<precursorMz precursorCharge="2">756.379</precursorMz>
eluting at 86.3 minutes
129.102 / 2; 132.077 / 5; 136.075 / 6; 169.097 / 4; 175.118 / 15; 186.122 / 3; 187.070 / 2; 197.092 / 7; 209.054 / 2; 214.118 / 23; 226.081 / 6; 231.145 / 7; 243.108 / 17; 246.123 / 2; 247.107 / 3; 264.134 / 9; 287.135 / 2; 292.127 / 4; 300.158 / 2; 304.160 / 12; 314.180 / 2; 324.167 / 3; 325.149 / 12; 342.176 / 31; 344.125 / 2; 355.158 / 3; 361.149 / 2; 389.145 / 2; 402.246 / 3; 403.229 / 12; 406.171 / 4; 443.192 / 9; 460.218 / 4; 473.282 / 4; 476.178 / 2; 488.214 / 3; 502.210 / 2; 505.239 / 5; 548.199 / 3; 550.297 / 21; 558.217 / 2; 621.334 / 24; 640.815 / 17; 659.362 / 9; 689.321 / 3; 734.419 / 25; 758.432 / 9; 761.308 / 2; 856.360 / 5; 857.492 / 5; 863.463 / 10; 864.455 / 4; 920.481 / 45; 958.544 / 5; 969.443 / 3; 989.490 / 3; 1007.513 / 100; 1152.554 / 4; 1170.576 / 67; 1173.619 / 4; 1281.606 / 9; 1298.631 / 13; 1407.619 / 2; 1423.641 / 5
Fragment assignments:
| m/z | ion |
|---|---|
| 175.118 | y1 +R |
| 304.160 | y2 +E |
| 403.229 | y3 +V |
| 550.297 | y4 +F |
| 621.334 | y5 +A |
| 734.419 | y6 +L |
| 863.463 | y7 +E |
| 920.481 | y8 +G |
| 1007.513 | y9 +S |
| 1170.576 | y10 +Y |
| 1298.631 | y11 +Q |
| 214.118 | b2 +VN |
| 342.176 | b3 +Q |
| 505.239 | b4 +Y |
| 287.135 | y2-NH3 |
| 1152.554 | y10-H2O |
| 1281.606 | y11-NH3 |
| 640.815 | y11-H2O++ |
| 197.092 | b2-NH3 |
| 324.167 | b3-H2O |
| 325.149 | b3-NH3 |
| 488.214 | b4-NH3 |
| 761.308 | b7-NH3 |
| 186.122 | a2 |
| 314.180 | a3 |
| 187.070 | int. GE |
| 243.108 | int. NQ |
| 264.134 | int. QY-CO |
| 292.127 | int. QY |
| 406.171 | int. NQY |
| 136.075 | immonium Y |
Matches:
* VNQYSGELAFVER [near certain, 99%]
Mods: none | Theoretical neutral mass: 1510.7416 Da | Cleavages seen: 11 of 12 | Precursor neutral mass: 1510.743 Da

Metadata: Taxon: Bacillus atrophaeus ATCC 9372. Conditions of this sample: strain: ATCC 9372; material: spores; extract: SDS-PAGE single band, trypsin digest. Protease: trypsin. Instrument | Q Exactive HF.